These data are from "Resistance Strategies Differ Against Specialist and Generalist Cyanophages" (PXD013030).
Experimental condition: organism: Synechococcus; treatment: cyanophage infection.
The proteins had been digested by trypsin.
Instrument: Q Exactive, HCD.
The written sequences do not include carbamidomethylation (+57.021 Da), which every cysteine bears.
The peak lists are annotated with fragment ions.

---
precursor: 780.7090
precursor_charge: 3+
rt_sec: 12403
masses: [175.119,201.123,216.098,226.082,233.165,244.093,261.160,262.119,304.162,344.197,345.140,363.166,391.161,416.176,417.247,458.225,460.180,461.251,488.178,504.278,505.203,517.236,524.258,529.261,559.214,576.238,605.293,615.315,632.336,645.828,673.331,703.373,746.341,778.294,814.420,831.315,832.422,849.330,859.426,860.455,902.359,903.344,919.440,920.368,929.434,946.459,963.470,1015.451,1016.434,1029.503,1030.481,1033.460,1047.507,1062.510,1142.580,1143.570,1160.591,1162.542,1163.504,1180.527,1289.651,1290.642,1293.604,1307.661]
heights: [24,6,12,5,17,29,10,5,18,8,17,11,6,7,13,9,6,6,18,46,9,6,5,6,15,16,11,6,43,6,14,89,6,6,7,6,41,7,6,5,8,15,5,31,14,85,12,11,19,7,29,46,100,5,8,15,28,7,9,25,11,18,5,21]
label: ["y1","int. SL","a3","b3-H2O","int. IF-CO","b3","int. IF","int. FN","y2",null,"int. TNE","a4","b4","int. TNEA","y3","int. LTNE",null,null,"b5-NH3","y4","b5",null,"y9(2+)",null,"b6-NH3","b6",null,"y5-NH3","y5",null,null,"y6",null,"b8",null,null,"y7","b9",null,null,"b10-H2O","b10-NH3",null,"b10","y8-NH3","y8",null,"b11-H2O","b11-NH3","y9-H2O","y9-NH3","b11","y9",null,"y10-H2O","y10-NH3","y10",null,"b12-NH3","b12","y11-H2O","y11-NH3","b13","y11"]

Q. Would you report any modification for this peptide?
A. Yes (deamidation on N7).

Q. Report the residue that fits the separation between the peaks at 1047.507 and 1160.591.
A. A difference of 113.084 is observed; it matches leucine or isoleucine (L/I), residue mass 113.084.

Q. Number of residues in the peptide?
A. Residue count: 22.

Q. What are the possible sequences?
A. AGDFNAN(deam)SAAIFLTNEAQSLER
Posterior probability: 0.95